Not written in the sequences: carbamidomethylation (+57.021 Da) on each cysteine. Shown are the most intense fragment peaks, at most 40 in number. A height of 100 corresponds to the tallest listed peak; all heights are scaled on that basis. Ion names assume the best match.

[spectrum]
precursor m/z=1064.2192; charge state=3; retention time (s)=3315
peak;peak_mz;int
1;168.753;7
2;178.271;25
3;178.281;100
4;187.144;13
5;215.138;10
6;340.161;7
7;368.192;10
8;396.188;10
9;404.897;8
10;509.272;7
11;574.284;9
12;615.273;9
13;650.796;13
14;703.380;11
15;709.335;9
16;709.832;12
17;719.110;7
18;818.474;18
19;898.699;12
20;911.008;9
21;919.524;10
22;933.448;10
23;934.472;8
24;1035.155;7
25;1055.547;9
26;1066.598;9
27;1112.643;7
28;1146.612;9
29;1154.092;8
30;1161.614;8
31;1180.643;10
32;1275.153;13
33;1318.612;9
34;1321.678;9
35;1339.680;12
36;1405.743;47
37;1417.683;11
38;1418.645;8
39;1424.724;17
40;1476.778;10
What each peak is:
340.16: int(PQN)
368.19: int(AAPQ)
396.19: b4-H2O
509.27: b5-H2O
703.38: y12++
818.47: y7
919.52: y8
1066.60: y9
1180.64: y10
1318.61: b13
1405.74: y12
1417.68: b14
1476.78: y13
Top candidate: EQGVLTGMNETSAVIIAAPQNFTPSVIFQK
Match confidence: 90%
Modified residues: none; Chemical formula: C142H228N36O45S; Calculated monoisotopic mass: 3189.6380 Da; Explained intensity: 32%; Backbone bonds with an ion: 8 of 29; Protein: AP-3 complex subunit beta-1 (AP3B1, O00203); Residues the ladder does not order: E1-A13, I15-A17, P19-Q20, P24-K30

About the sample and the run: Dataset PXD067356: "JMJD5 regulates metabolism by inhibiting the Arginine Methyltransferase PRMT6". The study's record names Homo sapiens and Mus musculus. Recorded for this sample: genotype: JMJD5 catalytically dead mutant. Digestion was done with trypsin. Fragment spectra were generated by HCD and measured on Orbitrap Fusion Lumos.